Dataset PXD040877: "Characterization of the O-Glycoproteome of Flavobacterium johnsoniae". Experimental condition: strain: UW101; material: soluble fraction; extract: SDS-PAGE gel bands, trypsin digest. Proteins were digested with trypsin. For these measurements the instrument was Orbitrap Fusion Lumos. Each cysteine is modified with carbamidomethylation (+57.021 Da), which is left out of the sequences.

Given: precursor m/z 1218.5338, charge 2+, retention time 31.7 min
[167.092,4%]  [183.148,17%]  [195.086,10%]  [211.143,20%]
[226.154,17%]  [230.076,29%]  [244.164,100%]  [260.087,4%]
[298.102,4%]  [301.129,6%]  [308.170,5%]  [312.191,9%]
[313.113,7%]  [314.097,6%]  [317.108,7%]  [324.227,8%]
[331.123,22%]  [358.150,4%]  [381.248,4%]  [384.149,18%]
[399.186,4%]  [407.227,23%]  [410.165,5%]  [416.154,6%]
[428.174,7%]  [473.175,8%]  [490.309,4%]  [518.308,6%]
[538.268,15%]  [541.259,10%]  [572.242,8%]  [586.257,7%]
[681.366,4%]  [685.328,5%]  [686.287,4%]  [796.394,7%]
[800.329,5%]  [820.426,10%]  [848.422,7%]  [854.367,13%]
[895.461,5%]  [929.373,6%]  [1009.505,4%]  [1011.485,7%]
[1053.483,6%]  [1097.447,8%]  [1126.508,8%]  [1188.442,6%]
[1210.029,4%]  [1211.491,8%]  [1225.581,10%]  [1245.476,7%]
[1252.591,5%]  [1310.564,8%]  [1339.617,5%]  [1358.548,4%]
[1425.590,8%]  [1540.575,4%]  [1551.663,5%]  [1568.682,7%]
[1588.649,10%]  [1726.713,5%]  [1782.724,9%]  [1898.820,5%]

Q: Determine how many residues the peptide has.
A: It has 22 residues.

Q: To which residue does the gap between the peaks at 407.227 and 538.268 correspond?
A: The two peaks differ by 131.041; this matches methionine (M), residue mass 131.040.

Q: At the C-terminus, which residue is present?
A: Residue: lysine (K).

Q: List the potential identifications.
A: NDTPIIGHYDVNNEGSGDMYPK [99%]

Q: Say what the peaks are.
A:
y2 +PK: 244.164
y3 +Y: 407.227
y4 +M: 538.268
y8: 854.367
y10 +NE: 1097.447
y11 +N: 1211.491
y12 +V: 1310.564
y13 +D: 1425.590
y14 +Y: 1588.649
y16 +GH: 1782.724
y19^2+ +PII: 1053.483
b2 +ND: 230.076
b3 +T: 331.123
b4 +P: 428.174
b5 +I: 541.259
b8 +IGH: 848.422
b9 +Y: 1011.485
b10 +D: 1126.508
b11 +V: 1225.581
b12 +N: 1339.617
b18: 1898.820
y2-H2O: 226.154
b3-H2O: 313.113
b3-NH3: 314.097
b4-H2O: 410.165
a8: 820.426
precursor-NH3^2+: 1210.029
int(GH-CO): 167.092
int(PI-CO): 183.148
int(GH): 195.086
int(PI): 211.143
int(SGD): 260.087
int(HY): 301.129
int(IGH): 308.170
int(TPI): 312.191
int(GSGD): 317.108
int(PII): 324.227
int(GHY): 358.150
int(PIIG): 381.248
int(HYD): 416.154
int(GHYD): 473.175
int(PIIGH): 518.308
int(PIIGHY): 681.366